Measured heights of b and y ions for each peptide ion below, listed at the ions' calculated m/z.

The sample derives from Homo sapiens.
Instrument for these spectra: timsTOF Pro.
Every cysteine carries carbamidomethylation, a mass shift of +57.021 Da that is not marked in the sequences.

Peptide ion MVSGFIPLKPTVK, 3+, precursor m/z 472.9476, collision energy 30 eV
391.760 44 y7^2+
444.282 97 y4
522.238 50 b5
572.377 33 y5
593.863 47 y11^2+
685.461 33 y6
782.513 100 y7
895.598 37 y8
1042.666 4 y9
1099.687 21 y10

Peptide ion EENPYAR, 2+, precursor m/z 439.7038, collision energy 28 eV
259.092 44 b2
373.135 20 b3
409.219 30 y3
506.272 100 y4
620.315 33 y5
749.358 16 y6

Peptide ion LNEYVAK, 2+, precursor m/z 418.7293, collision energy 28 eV
317.218 74 y3
480.282 32 y4
609.324 55 y5
619.309 64 b5
723.367 100 y6

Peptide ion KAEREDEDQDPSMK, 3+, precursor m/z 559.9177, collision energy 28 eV
462.238 100 y4
577.265 22 y5
608.757 61 b10^2+
700.800 38 b12^2+
705.324 25 y6
729.353 65 b6
766.320 46 b13^2+
775.325 57 y13^2+
820.351 36 y7
949.393 40 y8
973.422 71 b8